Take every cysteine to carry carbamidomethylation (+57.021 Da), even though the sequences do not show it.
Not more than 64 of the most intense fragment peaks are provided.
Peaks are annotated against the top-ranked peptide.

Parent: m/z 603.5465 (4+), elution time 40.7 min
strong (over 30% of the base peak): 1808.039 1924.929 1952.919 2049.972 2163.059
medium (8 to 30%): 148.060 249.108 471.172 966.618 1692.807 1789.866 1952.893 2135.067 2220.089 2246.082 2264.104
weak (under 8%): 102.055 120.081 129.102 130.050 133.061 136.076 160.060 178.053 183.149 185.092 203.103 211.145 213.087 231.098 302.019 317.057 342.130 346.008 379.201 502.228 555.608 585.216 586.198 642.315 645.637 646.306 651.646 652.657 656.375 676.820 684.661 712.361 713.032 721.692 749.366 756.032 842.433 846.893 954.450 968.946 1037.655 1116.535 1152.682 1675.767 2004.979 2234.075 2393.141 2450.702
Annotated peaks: 148.060 (y1+ +E); 249.108 (y2+ +T); 502.228 (b4+); 379.201 (b6++ +VR); 1116.535 (b9+ +FPD); 1692.807 (b13+); 1789.866 (b14+ +P); 1952.919 (b15+ +Y); 651.646 (b15+++); 2049.972 (b16+ +P); 2163.059 (b17+ +I); 721.692 (b17+++); 2264.104 (b18+ +T); 130.050 (y1-H2O+); 231.098 (y2-H2O+); 1675.767 (b13-NH3+); 2246.082 (b18-H2O+); 1924.929 (a15+); 2135.067 (a17+); 183.149 (int(PI-CO)); 185.092 (int(PD-CO)); 211.145 (int(PI)); 213.087 (int(PD)); 102.055 (imm(E)); 120.081 (imm(F)); 136.076 (imm(Y))
First choice: SREEVRFPDRQYEPYPITE
Assignment confidence: almost certain, 99%
Other candidates: none in contention
Monoisotopic mass: 2410.1553 Da; Error: +0.6 ppm; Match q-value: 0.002; Taxon: Mus musculus; Measured neutral mass: 2410.157 Da; Order taken from the database: S1-E4, V5-R6, F7-D9, R10-E13

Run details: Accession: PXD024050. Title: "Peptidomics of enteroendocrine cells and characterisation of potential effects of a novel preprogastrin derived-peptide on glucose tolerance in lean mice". Species of origin: Mus musculus. Undigested sample; no protease applied. MS used: Q Exactive.